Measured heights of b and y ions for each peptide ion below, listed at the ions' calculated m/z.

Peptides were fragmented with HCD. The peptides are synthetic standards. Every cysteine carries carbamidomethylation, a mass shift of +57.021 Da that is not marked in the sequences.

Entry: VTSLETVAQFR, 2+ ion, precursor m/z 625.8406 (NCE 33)
> Mz 175.119 | I 14 | ion y1
> Mz 201.123 | I 59 | ion b2
> Mz 288.155 | I 8 | ion b3
> Mz 322.187 | I 17 | ion y2
> Mz 401.239 | I 4 | ion b4
> Mz 450.246 | I 18 | ion y3
> Mz 521.283 | I 68 | ion y4
> Mz 530.282 | I 5 | ion b5
> Mz 620.352 | I 39 | ion y5
> Mz 631.330 | I 2 | ion b6
> Mz 721.399 | I 98 | ion y6
> Mz 801.435 | I 1 | ion b8
> Mz 850.442 | I 100 | ion y7
> Mz 963.526 | I 28 | ion y8
> Mz 1050.558 | I 88 | ion y9
> Mz 1151.605 | I 14 | ion y10

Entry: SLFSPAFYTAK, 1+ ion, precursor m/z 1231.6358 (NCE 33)
> Mz 147.113 | I 6 | ion y1
> Mz 201.123 | I 12 | ion b2
> Mz 218.150 | I 9 | ion y2
> Mz 319.198 | I 23 | ion y3
> Mz 348.192 | I 15 | ion b3
> Mz 435.224 | I 18 | ion b4
> Mz 482.261 | I 51 | ion y4
> Mz 532.277 | I 6 | ion b5
> Mz 603.314 | I 16 | ion b6
> Mz 629.329 | I 44 | ion y5
> Mz 700.366 | I 5 | ion y6
> Mz 750.382 | I 16 | ion b7
> Mz 797.419 | I 100 | ion y7
> Mz 884.451 | I 31 | ion y8
> Mz 913.445 | I 10 | ion b8
> Mz 1014.493 | I 5 | ion b9
> Mz 1031.520 | I 16 | ion y9
> Mz 1085.530 | I 3 | ion b10

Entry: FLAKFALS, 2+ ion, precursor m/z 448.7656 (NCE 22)
> Mz 106.050 | I 20 | ion y1
> Mz 219.134 | I 6 | ion y2
> Mz 261.160 | I 40 | ion b2
> Mz 332.197 | I 2 | ion b3
> Mz 339.702 | I 3 | ion b6^2
> Mz 396.244 | I 11 | ion b7^2
> Mz 460.292 | I 2 | ion b4
> Mz 565.334 | I 6 | ion y5
> Mz 636.372 | I 100 | ion y6
> Mz 678.397 | I 25 | ion b6
> Mz 749.456 | I 11 | ion y7
> Mz 791.481 | I 29 | ion b7

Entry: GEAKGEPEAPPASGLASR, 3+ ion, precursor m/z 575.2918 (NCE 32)
> Mz 175.119 | I 1 | ion y1
> Mz 187.071 | I 3 | ion b2
> Mz 333.188 | I 2 | ion y3
> Mz 335.164 | I 2 | ion b7^2
> Mz 379.711 | I 18 | ion y8^2
> Mz 386.203 | I 2 | ion b4
> Mz 399.685 | I 2 | ion b8^2
> Mz 428.238 | I 100 | ion y9^2
> Mz 435.204 | I 2 | ion b9^2
> Mz 446.272 | I 1 | ion y4
> Mz 483.730 | I 2 | ion b10^2
> Mz 503.294 | I 4 | ion y5
> Mz 572.267 | I 10 | ion b6
> Mz 590.326 | I 11 | ion y6
> Mz 661.363 | I 10 | ion y7
> Mz 669.320 | I 2 | ion b7
> Mz 758.416 | I 54 | ion y8
> Mz 798.363 | I 11 | ion b8
> Mz 855.468 | I 16 | ion y9
> Mz 869.400 | I 31 | ion b9
> Mz 926.505 | I 2 | ion y10

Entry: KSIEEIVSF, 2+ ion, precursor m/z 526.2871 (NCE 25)
> Mz 166.086 | I 53 | ion y1
> Mz 253.118 | I 98 | ion y2
> Mz 329.218 | I 1 | ion b3
> Mz 350.697 | I 2 | ion b6^2
> Mz 352.187 | I 5 | ion y3
> Mz 400.232 | I 3 | ion b7^2
> Mz 443.748 | I 8 | ion b8^2
> Mz 458.261 | I 3 | ion b4
> Mz 587.304 | I 11 | ion b5
> Mz 700.388 | I 42 | ion b6
> Mz 799.456 | I 100 | ion b7
> Mz 886.488 | I 39 | ion b8

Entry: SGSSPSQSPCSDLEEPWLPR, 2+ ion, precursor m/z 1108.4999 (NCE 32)
> Mz 145.061 | I 2 | ion b2
> Mz 175.119 | I 7 | ion y1
> Mz 232.093 | I 2 | ion b3
> Mz 272.172 | I 32 | ion y2
> Mz 319.125 | I 2 | ion b4
> Mz 385.256 | I 9 | ion y3
> Mz 416.178 | I 1 | ion b5
> Mz 503.210 | I 2 | ion b6
> Mz 571.335 | I 2 | ion y4
> Mz 631.268 | I 3 | ion b7
> Mz 668.388 | I 60 | ion y5
> Mz 718.300 | I 7 | ion b8
> Mz 749.853 | I 8 | ion y12^2
> Mz 793.369 | I 2 | ion y13^2
> Mz 797.430 | I 16 | ion y6
> Mz 926.473 | I 9 | ion y7
> Mz 949.441 | I 25 | ion y16^2
> Mz 992.957 | I 2 | ion y17^2
> Mz 1039.557 | I 17 | ion y8
> Mz 1154.584 | I 7 | ion y9
> Mz 1241.616 | I 10 | ion y10
> Mz 1401.647 | I 7 | ion y11
> Mz 1498.699 | I 100 | ion y12
> Mz 1548.612 | I 1 | ion b15
> Mz 1585.732 | I 41 | ion y13
> Mz 1713.790 | I 5 | ion y14
> Mz 1800.822 | I 5 | ion y15
> Mz 1897.875 | I 4 | ion y16

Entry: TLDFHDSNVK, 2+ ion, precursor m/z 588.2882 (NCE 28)
> Mz 147.113 | I 24 | ion y1
> Mz 215.139 | I 33 | ion b2
> Mz 246.181 | I 6 | ion y2
> Mz 330.166 | I 36 | ion b3
> Mz 350.175 | I 19 | ion y6^2
> Mz 360.224 | I 2 | ion y3
> Mz 423.709 | I 29 | ion y7^2
> Mz 447.256 | I 17 | ion y4
> Mz 465.701 | I 2 | ion b8^2
> Mz 477.234 | I 3 | ion b4
> Mz 481.222 | I 60 | ion y8^2
> Mz 537.764 | I 25 | ion y9^2
> Mz 562.283 | I 30 | ion y5
> Mz 614.293 | I 7 | ion b5
> Mz 699.342 | I 48 | ion y6
> Mz 729.320 | I 10 | ion b6
> Mz 846.410 | I 32 | ion y7
> Mz 930.395 | I 20 | ion b8
> Mz 961.437 | I 100 | ion y8
> Mz 1029.464 | I 15 | ion b9
> Mz 1074.521 | I 3 | ion y9

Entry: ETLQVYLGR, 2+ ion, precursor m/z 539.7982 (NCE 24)
> Mz 175.119 | I 2 | ion y1
> Mz 231.098 | I 12 | ion b2
> Mz 232.140 | I 25 | ion y2
> Mz 344.182 | I 1 | ion b3
> Mz 345.224 | I 22 | ion y3
> Mz 368.211 | I 8 | ion y6^2
> Mz 424.753 | I 21 | ion y7^2
> Mz 472.240 | I 9 | ion b4
> Mz 475.277 | I 1 | ion y8^2
> Mz 508.288 | I 100 | ion y4
> Mz 571.309 | I 6 | ion b5
> Mz 607.356 | I 75 | ion y5
> Mz 735.415 | I 52 | ion y6
> Mz 848.499 | I 26 | ion y7

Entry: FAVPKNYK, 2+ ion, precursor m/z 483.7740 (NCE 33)
> Mz 147.113 | I 6 | ion y1
> Mz 219.113 | I 74 | ion b2
> Mz 310.176 | I 4 | ion y2
> Mz 318.181 | I 4 | ion b3
> Mz 325.187 | I 17 | ion y5^2
> Mz 374.721 | I 10 | ion y6^2
> Mz 410.240 | I 2 | ion y7^2
> Mz 424.219 | I 20 | ion y3
> Mz 552.314 | I 8 | ion y4
> Mz 649.367 | I 100 | ion y5
> Mz 748.435 | I 20 | ion y6
> Mz 819.472 | I 10 | ion y7

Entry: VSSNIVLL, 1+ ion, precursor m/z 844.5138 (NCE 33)
> Mz 187.108 | I 12 | ion b2
> Mz 245.186 | I 4 | ion y2
> Mz 344.254 | I 1 | ion y3
> Mz 388.183 | I 39 | ion b4
> Mz 501.267 | I 100 | ion b5
> Mz 600.335 | I 25 | ion b6
> Mz 713.419 | I 7 | ion b7

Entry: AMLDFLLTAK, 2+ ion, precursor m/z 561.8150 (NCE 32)
> Mz 147.113 | I 6 | ion y1
> Mz 203.085 | I 59 | ion b2
> Mz 218.150 | I 7 | ion y2
> Mz 316.169 | I 4 | ion b3
> Mz 319.198 | I 32 | ion y3
> Mz 346.721 | I 1 | ion y6^2
> Mz 431.196 | I 3 | ion b4
> Mz 432.282 | I 21 | ion y4
> Mz 460.776 | I 2 | ion y8^2
> Mz 545.366 | I 15 | ion y5
> Mz 692.434 | I 43 | ion y6
> Mz 807.461 | I 77 | ion y7
> Mz 920.545 | I 100 | ion y8
> Mz 1051.586 | I 3 | ion y9

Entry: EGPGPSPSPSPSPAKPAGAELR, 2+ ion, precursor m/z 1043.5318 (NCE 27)
> Mz 175.119 | I 9 | ion y1
> Mz 288.203 | I 15 | ion y2
> Mz 417.246 | I 3 | ion y3
> Mz 525.230 | I 7 | ion b6
> Mz 545.304 | I 4 | ion y5
> Mz 689.378 | I 13 | ion y14^2
> Mz 709.315 | I 9 | ion b8
> Mz 713.394 | I 75 | ion y7
> Mz 781.420 | I 40 | ion y16^2
> Mz 824.936 | I 4 | ion y17^2
> Mz 841.489 | I 9 | ion y8
> Mz 873.463 | I 33 | ion y18^2
> Mz 893.400 | I 7 | ion b10
> Mz 901.973 | I 7 | ion y19^2
> Mz 950.500 | I 100 | ion y20^2
> Mz 979.010 | I 46 | ion y21^2
> Mz 1009.579 | I 23 | ion y10
> Mz 1077.485 | I 7 | ion b12
> Mz 1193.664 | I 30 | ion y12
> Mz 1280.696 | I 5 | ion y13
> Mz 1373.670 | I 15 | ion b15
> Mz 1377.749 | I 47 | ion y14
> Mz 1464.781 | I 5 | ion y15
> Mz 1561.833 | I 38 | ion y16
> Mz 1648.865 | I 5 | ion y17
> Mz 1798.861 | I 4 | ion b20